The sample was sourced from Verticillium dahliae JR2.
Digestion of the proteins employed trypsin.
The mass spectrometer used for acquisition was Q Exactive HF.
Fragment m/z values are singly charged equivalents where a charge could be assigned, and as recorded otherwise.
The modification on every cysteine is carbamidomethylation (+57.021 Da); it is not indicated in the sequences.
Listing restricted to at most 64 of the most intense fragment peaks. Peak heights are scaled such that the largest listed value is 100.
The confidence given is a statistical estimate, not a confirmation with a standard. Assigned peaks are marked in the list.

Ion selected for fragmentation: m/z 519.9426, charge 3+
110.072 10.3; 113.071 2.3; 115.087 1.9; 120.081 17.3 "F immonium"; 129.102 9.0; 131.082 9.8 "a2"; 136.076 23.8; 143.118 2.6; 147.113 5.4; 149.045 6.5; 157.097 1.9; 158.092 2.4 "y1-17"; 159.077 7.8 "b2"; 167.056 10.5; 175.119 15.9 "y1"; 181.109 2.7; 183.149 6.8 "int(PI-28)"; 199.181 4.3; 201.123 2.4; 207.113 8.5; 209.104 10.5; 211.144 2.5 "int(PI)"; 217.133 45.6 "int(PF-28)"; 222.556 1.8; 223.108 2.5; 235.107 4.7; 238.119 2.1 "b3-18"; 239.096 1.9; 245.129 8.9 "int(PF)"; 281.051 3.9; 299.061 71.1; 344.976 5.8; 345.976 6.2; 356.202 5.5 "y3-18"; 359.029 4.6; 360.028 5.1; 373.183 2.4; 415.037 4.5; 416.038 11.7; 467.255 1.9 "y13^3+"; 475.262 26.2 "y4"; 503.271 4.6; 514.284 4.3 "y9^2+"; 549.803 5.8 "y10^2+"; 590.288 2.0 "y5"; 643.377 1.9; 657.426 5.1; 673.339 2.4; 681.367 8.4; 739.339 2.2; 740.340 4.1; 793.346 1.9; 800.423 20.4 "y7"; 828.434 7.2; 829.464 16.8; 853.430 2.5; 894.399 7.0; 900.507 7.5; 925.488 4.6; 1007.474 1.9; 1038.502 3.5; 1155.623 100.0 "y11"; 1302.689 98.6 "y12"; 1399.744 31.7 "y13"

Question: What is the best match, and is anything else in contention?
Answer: ASPFGAARPIDTAQR [99%]